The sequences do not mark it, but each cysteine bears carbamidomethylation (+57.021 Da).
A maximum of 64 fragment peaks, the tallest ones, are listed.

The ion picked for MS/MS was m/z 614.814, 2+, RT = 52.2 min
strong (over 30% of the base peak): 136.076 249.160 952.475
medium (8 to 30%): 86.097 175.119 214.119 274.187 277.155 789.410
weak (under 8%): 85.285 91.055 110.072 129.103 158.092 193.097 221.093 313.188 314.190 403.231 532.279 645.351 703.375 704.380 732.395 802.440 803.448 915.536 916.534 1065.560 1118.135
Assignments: 175.119 [y1]; 274.187 [y2]; 403.231 [y3]; 532.279 [y4]; 645.351 [y5]; 732.395 [y6]; 789.410 [y7]; 952.475 [y8]; 1065.560 [y9]; 277.155 [b2]; 158.092 [y1-NH3]; 249.160 [a2]; 193.097 [int(YG-CO)]; 221.093 [int(YG)]; 86.097 [Imm-L/I]; 136.076 [Imm-Y]
Candidate: YLYGSIEEVR
Confidence: 99%
Close rivals: none
Modified residues: none
Chemical formula: C56H85N13O18
Explained intensity: 85%
Bond coverage: 9 of 9
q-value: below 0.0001

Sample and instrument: The sample under study is from Microbacterium sp. Recorded for this sample: strain: HG3. The digestion used trypsin. Analysis was carried out on Q Exactive HF.